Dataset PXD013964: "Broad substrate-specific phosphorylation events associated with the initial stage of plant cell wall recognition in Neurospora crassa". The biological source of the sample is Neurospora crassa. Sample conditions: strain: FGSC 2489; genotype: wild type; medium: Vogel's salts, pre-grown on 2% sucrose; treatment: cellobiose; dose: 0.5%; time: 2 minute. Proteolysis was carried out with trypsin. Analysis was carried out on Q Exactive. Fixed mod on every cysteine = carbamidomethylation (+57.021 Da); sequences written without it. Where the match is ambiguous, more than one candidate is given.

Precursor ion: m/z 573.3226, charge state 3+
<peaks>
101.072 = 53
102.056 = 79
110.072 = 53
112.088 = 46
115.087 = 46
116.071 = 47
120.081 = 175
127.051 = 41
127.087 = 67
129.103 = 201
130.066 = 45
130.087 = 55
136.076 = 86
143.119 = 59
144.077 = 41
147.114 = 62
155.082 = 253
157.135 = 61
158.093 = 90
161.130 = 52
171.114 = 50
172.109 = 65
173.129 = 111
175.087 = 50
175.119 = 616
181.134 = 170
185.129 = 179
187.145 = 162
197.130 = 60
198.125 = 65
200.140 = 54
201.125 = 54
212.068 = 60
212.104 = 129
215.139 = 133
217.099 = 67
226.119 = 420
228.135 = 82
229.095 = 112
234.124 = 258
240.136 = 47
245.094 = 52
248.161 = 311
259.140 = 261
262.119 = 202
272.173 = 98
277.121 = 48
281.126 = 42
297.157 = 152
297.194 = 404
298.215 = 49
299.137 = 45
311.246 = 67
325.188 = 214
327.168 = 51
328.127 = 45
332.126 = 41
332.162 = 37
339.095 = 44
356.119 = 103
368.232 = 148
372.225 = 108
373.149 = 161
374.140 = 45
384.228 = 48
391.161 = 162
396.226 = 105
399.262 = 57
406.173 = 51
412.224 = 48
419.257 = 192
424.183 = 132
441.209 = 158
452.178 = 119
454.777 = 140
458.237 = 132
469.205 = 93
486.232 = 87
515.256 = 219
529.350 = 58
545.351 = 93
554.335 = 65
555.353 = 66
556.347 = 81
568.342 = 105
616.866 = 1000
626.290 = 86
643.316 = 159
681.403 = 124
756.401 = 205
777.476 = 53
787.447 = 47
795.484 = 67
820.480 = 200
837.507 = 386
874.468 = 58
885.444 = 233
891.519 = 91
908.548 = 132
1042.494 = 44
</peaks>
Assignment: GSNNIPGAVAPGAALRPR
Assignment confidence: highly likely, 90%
Elemental formula: C73H124N26O22; Observed mass: 1716.946 Da; Order not fixed by the main ion series: G1-S2, G7-V9, P11-R16
Labelled peaks:
112.088,immonium R-NH3
127.051,b2-H2O
158.093,y1-NH3
175.119,y1
226.119,internal PGA
228.135,internal GAV
272.173,y2
297.157,internal APGA
325.188,internal NIP
356.119,b4-NH3
373.149,b4
396.226,internal PGAVA
419.257,y8^2
454.777,y9^2
458.237,a5
469.205,b5-NH3
486.232,b5
568.342,y12^2
616.866,y13^2
787.447,y16^2
820.480,y8-NH3
837.507,y8
891.519,y9-NH3
908.548,y9